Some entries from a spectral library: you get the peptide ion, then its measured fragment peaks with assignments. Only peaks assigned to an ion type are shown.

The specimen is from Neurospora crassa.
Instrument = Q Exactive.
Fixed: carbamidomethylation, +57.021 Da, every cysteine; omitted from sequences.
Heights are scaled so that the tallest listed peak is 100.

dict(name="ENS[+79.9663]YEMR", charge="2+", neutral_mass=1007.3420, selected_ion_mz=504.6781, peaks=[(102.0553, 17, "a_1"), (112.0872, 15, "Imm-R-17"), (136.0759, 58, "Imm-Y"), (158.0926, 24, "y_1-17"), (175.1191, 100, "y_1"), (226.0831, 20, "b_2-18"), (306.1594, 88, "y_2"), (417.1912, 28, "y_3-18"), (435.2026, 64, "y_3"), (598.2610, 16, "y_4"), (667.2838, 27, "y_5-98")])
How sure: confident

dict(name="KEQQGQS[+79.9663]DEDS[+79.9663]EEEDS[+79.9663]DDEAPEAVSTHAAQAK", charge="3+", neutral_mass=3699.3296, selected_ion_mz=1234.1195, peaks=[(110.0724, 6, "Imm-H"), (129.1028, 39, "y_1-18"), (147.1133, 11, "y_1"), (218.1504, 15, "y_2"), (240.1355, 9, "b_2-18"), (298.1391, 66, "int EAP"), (329.1812, 10, "y_3-17"), (346.2065, 12, "y_3"), (386.2049, 13, "b_3"), (397.2057, 8, "int PEAV"), (417.2465, 29, "y_4"), (456.7527, 7, "y_9(2+)"), (488.2830, 40, "y_5"), (497.2370, 8, "b_4-17"), (605.3177, 66, "y_12(2+)"), (625.3397, 32, "y_6"), (640.8375, 13, "y_13(2+)"), (699.3437, 11, "b_6"), (726.3891, 14, "y_7"), (813.4274, 92, "y_8"), (883.3852, 13, "b_8-98"), (912.4897, 39, "y_9"), (983.5268, 43, "y_10"), (1112.5709, 8, "y_11"), (1127.4552, 14, "b_10-98"), (1191.6106, 9, "y_12-18"), (1209.6222, 100, "y_12"), (1225.4327, 8, "b_10")])
How sure: confident

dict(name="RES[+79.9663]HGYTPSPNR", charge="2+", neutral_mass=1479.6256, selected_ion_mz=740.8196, peaks=[(110.0719, 7, "Imm-H"), (112.0872, 8, "Imm-R-17"), (157.1087, 5, "y_1-18"), (175.1191, 21, "y_1"), (286.1506, 9, "b_2"), (355.1724, 11, "b_3-98"), (369.1893, 7, "y_3-17"), (386.2136, 4, "y_3"), (492.2338, 4, "b_4-98"), (549.2556, 3, "b_5-98"), (570.3020, 8, "y_5"), (671.3436, 3, "y_6"), (691.8324, 100, "precursor-98(2+)"), (891.4363, 5, "y_8"), (1028.4824, 8, "y_9"), (1097.5100, 5, "y_10-98"), (1208.5403, 3, "b_11-98"), (1226.5574, 4, "y_11-98")])
How sure: confident

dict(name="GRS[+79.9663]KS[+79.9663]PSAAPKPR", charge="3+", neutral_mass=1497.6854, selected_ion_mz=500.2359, peaks=[(112.0874, 22, "Imm-R-17"), (157.1089, 9, "y_1-18"), (158.0925, 17, "y_1-17"), (175.1193, 46, "y_1"), (197.1037, 10, "b_2-17"), (214.1295, 9, "b_2"), (249.1636, 30, "y_4(2+)"), (254.1619, 15, "y_2-18"), (255.1448, 13, "y_2-17"), (272.1716, 39, "y_2"), (411.2479, 33, "b_4-98"), (412.2401, 10, "y_8(2+)"), (497.3207, 100, "y_4"), (498.3306, 17, "y_4 13C"), (509.2253, 15, "b_4"), (568.3584, 31, "y_5"), (639.3961, 38, "y_6"), (726.4293, 15, "y_7")])
How sure: fairly confident